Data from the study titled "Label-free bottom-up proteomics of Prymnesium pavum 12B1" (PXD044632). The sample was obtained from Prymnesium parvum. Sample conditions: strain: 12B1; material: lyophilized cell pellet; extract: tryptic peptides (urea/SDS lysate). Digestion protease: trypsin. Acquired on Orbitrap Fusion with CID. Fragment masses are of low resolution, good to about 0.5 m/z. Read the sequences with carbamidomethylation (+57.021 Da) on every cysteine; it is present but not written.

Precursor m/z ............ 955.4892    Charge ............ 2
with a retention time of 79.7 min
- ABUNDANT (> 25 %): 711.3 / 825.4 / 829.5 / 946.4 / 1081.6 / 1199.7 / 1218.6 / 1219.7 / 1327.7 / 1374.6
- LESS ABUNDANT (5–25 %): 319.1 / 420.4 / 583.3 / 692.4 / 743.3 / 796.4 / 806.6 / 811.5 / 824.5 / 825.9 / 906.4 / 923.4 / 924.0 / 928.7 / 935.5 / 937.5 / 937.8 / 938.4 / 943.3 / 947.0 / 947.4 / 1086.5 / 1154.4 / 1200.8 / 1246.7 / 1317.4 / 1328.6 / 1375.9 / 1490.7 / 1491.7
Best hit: FIFQGVHEQIQYTTAK 99%
Formula: C89H132N22O25
Precursor mass error: -5.0 ppm
Share of listed intensity explained: 72%
Observed mass: 1908.964 Da
Fragment annotation:
319.1 → y3
420.4 → y4
583.3 → y5
692.4 → b6
711.3 → y6
796.4 → b13(2+)
811.5 → b7-18
824.5 → y7
825.4 → y14(2+)
829.5 → b7
935.5 → y8-17
946.4 → parent-18(2+)
1081.6 → y9
1086.5 → b9
1199.7 → b10
1200.8 → b10+i
1218.6 → y10
1219.7 → y10+i
1327.7 → b11
1328.6 → b11+i
1374.6 → y12
1490.7 → b12
1491.7 → b12+i